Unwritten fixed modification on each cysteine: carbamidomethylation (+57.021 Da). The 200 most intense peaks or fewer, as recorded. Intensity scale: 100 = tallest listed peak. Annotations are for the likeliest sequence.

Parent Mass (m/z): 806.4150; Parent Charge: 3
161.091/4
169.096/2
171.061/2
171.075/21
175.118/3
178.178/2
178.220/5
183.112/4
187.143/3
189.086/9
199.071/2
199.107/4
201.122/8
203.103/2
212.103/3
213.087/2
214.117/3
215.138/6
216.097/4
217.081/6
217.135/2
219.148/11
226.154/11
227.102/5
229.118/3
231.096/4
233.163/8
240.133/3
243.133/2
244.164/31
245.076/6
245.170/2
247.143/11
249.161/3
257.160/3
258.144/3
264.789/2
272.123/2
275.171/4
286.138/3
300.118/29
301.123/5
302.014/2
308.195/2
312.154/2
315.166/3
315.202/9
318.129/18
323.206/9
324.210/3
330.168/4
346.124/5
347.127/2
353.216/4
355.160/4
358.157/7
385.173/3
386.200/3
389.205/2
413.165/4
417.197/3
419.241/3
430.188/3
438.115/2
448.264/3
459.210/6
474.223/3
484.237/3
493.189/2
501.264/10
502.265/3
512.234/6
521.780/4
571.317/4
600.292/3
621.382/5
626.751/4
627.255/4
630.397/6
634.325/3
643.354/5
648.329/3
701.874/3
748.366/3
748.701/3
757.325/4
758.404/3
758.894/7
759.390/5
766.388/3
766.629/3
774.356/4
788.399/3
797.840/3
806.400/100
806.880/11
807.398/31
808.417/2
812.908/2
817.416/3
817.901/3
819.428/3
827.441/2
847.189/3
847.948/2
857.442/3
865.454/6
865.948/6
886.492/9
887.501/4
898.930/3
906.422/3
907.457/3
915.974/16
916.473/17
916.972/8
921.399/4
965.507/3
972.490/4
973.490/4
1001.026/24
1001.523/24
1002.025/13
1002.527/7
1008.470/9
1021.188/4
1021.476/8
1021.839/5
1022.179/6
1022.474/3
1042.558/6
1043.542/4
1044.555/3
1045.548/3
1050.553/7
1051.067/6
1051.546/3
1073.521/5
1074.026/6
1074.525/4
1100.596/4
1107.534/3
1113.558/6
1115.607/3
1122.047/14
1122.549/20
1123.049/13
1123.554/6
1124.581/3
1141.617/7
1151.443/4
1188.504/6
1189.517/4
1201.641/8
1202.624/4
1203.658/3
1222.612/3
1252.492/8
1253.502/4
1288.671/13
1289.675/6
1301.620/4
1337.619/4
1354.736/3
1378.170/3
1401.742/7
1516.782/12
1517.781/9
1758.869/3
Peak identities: 161.091 a2, 169.096 internal-AP, 171.075 b2-H2O, 183.112 internal-LS-H2O, 187.143 internal-IT-CO, 189.086 b2, 201.122 internal-LS, 203.103 internal-TE-CO, 213.087 internal-TE-H2O, 214.117 internal-NV, 215.138 internal-IT, 216.097 internal-TN, 226.154 y2-H2O, 229.118 internal-EV, 231.096 internal-TE, 244.164 y2, 245.170 y2 13C, 249.161 y5-H2O 2+, 286.138 internal-EVG, 300.118 b3-H2O, 301.123 b3-H2O 13C, 312.154 internal-TEV-H2O, 315.166 internal-TNV, 315.202 y3, 318.129 b3, 330.168 internal-TEV, 386.200 internal-GITN, 389.205 a4, 417.197 b4, 474.223 b5, 501.264 y9 2+, 758.404 y7, 758.894 y14 2+, 759.390 y14 2+ 13C, 865.454 y16 2+, 865.948 y16 2+ 13C, 886.492 y8, 887.501 y8 13C, 907.457 y17-NH3 2+, 915.974 y17 2+, 916.473 y17 2+ 13C, 916.972 y17 2+ 13C2, 1001.026 y19 2+, 1001.523 y19 2+ 13C, 1002.025 y19 2+ 13C2, 1002.527 y19 2+ 13C3, 1050.553 y20 2+, 1100.596 y10, 1201.641 y11, 1288.671 y12, 1289.675 y12 13C, 1401.742 y13, 1516.782 y14, 1517.781 y14 13C
Rank 1: STEVGITNVDLSTVDKDQSIAPK
Estimated confidence: near certain
Mods: none; Monoisotopic mass: 2416.2333 Da; Precursor error: -4.2 ppm; Share of listed intensity explained: 41%; Protein match: Dolichyl-diphosphooligosaccharide--protein glycosyltransferase subunit 2 (RPN2, P04844); Protein positions: 370-392; Organism: Homo sapiens; Neutral mass: 2416.223 Da; Order taken from the database: S1-T2, N8-V9, D17-I20, P22-K23

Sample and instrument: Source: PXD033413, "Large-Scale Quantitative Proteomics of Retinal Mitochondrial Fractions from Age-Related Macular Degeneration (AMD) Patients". Sampled organism(s): Homo sapiens. The sample: material: retinal pigment epithelium, organelle-enriched fraction; clinical group: early AMD (Minnesota Grading System stage 2). The digestion used trypsin. Acquisition was done on Orbitrap Fusion Lumos.